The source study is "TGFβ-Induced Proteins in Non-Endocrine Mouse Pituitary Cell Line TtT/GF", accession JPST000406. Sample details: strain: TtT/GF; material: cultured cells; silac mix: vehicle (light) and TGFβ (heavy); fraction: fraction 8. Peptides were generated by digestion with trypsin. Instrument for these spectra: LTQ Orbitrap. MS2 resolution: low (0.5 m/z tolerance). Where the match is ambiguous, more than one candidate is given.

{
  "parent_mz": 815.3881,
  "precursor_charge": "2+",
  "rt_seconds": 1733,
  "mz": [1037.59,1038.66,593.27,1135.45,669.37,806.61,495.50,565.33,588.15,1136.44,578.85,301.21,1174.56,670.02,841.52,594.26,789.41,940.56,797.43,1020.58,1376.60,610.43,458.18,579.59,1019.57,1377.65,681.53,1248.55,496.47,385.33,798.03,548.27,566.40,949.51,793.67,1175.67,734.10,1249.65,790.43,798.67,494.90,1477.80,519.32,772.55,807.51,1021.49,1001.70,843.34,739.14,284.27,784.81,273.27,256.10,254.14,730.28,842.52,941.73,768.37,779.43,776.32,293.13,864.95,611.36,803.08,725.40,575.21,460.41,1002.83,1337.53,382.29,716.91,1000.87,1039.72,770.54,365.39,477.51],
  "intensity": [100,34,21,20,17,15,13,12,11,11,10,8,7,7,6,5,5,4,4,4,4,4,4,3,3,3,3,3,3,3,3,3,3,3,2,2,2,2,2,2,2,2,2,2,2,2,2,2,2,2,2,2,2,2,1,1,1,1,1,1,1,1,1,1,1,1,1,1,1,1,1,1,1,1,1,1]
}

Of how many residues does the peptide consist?
13 residues long.

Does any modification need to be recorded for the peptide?
Yes, this peptide has carbamidomethylation on C7 and a heavy SILAC label on K13.

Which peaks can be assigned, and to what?
y3 at 382.29, y4 at 495.50, y4 iso1 at 496.47, a4 at 565.33, y10-H2O^2 at 578.85, y10^2 at 588.15, b4 at 593.27, b4 iso1 at 594.26, y5 at 610.43, y5 iso1 at 611.36, y11^2 at 669.37, y6 at 681.53, y12^2 at 734.10, b6 at 789.41, b6 iso1 at 790.43, precursor-H2O^2 at 806.61, y7 at 841.52, y7 iso1 at 842.52, y8 at 940.56, y8 iso1 at 941.73, b7 at 949.51, y9-H2O at 1019.57, y9 at 1037.59, y9 iso1 at 1038.66, b9 at 1135.45, b9 iso1 at 1136.44, y10 at 1174.56, y10 iso1 at 1175.67, b10 at 1248.55, b10 iso1 at 1249.65, b11 at 1376.60, b11 iso1 at 1377.65

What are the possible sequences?
YEYHPVC[Carbamidomethyl]ADLQTK[Label:13C(6)]
Probability correct: 99%

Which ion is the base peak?
Assignment for m/z 1037.59: y9, i.e. the last 9 residues (PVCADLQTK), charge 1+.